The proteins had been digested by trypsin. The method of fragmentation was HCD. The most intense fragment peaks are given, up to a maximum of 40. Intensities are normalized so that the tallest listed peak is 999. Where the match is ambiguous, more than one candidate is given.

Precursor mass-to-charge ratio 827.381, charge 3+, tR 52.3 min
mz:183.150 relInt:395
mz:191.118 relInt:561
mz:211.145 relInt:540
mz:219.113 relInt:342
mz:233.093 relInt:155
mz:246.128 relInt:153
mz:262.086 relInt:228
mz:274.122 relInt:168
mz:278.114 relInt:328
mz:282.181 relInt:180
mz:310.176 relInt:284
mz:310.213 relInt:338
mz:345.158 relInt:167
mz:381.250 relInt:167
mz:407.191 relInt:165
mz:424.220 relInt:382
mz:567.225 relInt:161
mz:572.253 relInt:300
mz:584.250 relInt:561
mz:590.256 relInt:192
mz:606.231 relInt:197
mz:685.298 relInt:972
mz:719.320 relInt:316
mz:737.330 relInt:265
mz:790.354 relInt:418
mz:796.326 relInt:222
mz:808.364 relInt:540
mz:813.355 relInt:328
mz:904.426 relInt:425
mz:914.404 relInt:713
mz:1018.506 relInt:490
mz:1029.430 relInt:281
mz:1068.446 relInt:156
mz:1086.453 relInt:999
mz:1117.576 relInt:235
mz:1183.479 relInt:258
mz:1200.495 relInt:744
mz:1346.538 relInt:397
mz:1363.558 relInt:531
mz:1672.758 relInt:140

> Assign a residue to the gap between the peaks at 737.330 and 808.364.
The difference is 71.034, which corresponds to alanine (A), residue mass 71.037.

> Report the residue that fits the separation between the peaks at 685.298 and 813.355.
Gap 128.057: glutamine (Q), residue mass 128.059.

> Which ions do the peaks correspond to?
y2 +YK 310.176 | y3 +N 424.220 | y4 +C(cam) 584.250 | y5 +T 685.298 | y6 +Q 813.355 | y7 +T 914.404 | y8 +D 1029.430 | y9 +G 1086.453 | y10 +N 1200.495 | y11 +Y 1363.558 | y14 +PLV 1672.758 | b2 +AF 219.113 | b7 737.330 | b8 +A 808.364 | b10 +PL 1018.506 | b11 +V 1117.576 | y3-NH3 407.191 | y4-NH3 567.225 | y6-NH3 796.326 | y9-H2O 1068.446 | y10-NH3 1183.479 | y11-NH3 1346.538 | b4-H2O 345.158 | b6-H2O 606.231 | b7-H2O 719.320 | b8-H2O 790.354 | a2 191.118 | int PL-CO 183.150 | int PL 211.145 | int C(cam)I-CO 246.128 | int TC(cam) 262.086 | int C(cam)I 274.122 | int YN 278.114 | int IAP 282.181 | int PLV 310.213 | int APLV 381.250

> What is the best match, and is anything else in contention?
AFSGTC(cam)IAPLVYNGDTQTC(cam)NYK
Match probability: 0.99

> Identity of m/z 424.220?
m/z 424.220 is labelled y3, which refers to the last 3 residues (NYK), charge 1+.

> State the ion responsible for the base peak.
m/z 1086.453 = y9; the last 9 residues (GDTQTCNYK), charge 1+.

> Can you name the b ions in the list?
b2, b7, b8, b10 and b11.

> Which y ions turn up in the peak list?
y2, y3, y4, y5, y6, y7, y8, y9, y10, y11 and y14.